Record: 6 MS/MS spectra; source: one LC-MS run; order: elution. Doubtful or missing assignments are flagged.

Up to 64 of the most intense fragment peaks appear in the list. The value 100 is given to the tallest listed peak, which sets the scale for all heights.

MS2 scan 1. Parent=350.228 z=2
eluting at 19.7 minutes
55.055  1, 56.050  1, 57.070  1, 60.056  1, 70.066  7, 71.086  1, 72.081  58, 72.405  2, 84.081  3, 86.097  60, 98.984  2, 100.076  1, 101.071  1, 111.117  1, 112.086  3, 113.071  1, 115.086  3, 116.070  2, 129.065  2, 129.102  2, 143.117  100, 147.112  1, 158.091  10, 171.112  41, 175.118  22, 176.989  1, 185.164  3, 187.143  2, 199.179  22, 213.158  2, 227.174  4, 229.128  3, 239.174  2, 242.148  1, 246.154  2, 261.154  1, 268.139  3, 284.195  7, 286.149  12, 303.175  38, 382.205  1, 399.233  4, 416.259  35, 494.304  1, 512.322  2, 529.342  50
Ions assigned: {"a2": 143.117, "imm(L/I)": 86.097, "imm(V)": 72.081, "y5": 529.342, "b2": 171.112, "y3": 303.175, "y4": 416.259, "y1": 175.118, "LI-CO internal": 199.179, "y3-NH3": 286.149, "y1-NH3": 158.091, "b3": 284.195, "y4-NH3": 399.233, "LI internal": 227.174, "VL-CO internal": 185.164, "y2-NH3": 229.128, "imm(R-NH3)": 112.086, "y2": 246.154, "GA internal": 129.065, "VL internal": 213.158, "IGA internal": 242.148, "GA-CO internal": 101.071}
Top candidate: AVLIGAR
P(correct): 0.85
Modified residues: none | Share of listed intensity explained: 91% | Backbone bonds with an ion: 5 of 6 | Measured neutral mass: 698.441 Da

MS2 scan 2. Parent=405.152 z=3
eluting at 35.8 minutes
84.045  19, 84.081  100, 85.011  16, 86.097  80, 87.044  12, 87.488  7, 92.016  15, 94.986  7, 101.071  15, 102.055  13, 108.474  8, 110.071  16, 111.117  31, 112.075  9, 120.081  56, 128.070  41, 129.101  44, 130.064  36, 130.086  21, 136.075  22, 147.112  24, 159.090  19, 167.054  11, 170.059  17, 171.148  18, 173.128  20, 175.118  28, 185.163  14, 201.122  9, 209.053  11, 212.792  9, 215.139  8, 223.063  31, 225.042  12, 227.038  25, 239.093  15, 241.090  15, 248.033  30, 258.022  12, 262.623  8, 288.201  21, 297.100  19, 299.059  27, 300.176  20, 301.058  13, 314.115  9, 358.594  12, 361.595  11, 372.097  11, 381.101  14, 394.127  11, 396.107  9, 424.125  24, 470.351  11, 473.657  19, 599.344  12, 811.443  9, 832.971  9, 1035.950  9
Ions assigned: no assignments
Top candidate: unknown
Measured neutral mass: 1212.434 Da

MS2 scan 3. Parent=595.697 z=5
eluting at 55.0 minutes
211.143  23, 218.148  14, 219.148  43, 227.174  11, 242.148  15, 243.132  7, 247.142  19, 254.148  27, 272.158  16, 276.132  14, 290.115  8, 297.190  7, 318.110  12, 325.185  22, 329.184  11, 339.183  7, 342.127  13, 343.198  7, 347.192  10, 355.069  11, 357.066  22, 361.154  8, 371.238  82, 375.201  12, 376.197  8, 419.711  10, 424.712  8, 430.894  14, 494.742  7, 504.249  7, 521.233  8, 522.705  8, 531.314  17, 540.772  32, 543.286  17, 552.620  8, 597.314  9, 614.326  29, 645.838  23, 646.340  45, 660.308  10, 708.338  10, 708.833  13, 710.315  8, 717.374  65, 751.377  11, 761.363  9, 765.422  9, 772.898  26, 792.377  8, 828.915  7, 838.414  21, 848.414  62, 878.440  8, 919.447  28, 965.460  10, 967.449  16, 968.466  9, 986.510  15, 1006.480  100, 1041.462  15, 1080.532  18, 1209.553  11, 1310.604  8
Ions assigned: {"y3": 371.238, "a2": 219.148, "y10^2": 540.772, "y6": 614.326, "y12^2": 645.838, "y8": 838.414, "b2": 247.142, "y10": 1080.532, "y5": 543.286, "y9": 967.449, "y12^3": 430.894, "PED internal": 342.127, "b12^2+i": 708.833, "b3": 375.201, "y7": 751.377, "b12^2": 708.338, "y8^2": 419.711, "y11^2": 597.314, "y7^2": 376.197, "b14^2": 792.377, "y16-H2O^2": 828.915}
Top candidate: VFQPC(+57.02)KADKPEDPATPIIESHAGDPVR
P(correct): 0.99
Modified residues: carbamidomethylation on C5 | Share of listed intensity explained: 36% | Backbone bonds with an ion: 13 of 26 | Measured neutral mass: 2973.449 Da
Likely co-fragmented peptide: ALSAMADALEAK/2 at m/z 595.80, with y2 218.148, b3 272.158, b4 343.198, y3 347.192, y5 531.314, y6 646.340, y7 717.374, y8 848.414, y9 919.447, y10 1006.480

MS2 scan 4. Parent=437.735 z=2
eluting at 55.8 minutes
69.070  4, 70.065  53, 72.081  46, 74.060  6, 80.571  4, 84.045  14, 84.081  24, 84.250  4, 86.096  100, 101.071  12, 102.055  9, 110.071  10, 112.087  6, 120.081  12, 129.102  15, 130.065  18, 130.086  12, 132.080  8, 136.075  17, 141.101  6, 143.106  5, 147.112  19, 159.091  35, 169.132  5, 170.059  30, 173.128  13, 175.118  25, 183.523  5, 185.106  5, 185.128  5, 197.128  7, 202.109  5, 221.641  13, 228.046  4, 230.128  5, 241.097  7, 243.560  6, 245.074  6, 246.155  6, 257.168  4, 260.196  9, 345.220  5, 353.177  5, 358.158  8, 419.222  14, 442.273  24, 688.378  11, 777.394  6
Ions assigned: no assignments
Top candidate: no peptide assigned
Measured neutral mass: 873.455 Da

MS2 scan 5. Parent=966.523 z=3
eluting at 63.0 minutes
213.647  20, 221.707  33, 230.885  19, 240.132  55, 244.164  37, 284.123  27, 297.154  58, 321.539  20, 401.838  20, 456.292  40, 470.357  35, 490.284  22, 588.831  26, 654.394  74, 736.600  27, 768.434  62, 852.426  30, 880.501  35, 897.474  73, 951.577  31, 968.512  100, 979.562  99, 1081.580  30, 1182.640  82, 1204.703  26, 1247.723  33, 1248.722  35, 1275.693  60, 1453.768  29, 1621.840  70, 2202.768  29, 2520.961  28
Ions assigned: no assignments
Top candidate: unassigned
Measured neutral mass: 2896.547 Da

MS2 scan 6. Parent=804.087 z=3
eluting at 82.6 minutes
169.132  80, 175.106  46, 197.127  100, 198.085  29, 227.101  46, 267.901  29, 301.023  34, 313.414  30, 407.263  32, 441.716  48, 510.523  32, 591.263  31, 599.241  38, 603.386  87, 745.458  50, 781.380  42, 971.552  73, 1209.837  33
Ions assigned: {"y5": 603.386, "y9": 971.552, "y7": 745.458, "b9-H2O": 781.380, "y3": 407.263}
Top candidate: QAAGTEGLATPVVEDPEAAPVIFK
P(correct): 0.60
Measured neutral mass: 2409.239 Da

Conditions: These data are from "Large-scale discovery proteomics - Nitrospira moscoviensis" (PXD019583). The sample is from Nitrospira moscoviensis. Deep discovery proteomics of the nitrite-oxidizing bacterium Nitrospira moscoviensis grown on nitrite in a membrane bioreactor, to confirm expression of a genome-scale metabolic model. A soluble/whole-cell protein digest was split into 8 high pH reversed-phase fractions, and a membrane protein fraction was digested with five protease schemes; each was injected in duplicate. Sample details: run type: fraction series; strain: M-1; genome: NZ_CP011801.1; material: cells; medium: NOB mineral salts medium with nitrite; setting: membrane bioreactor, steady state; extract: soluble protein fraction, high pH reversed-phase fractionated; fraction: high pH fraction 4. Protease: trypsin. Recorded on Q Exactive.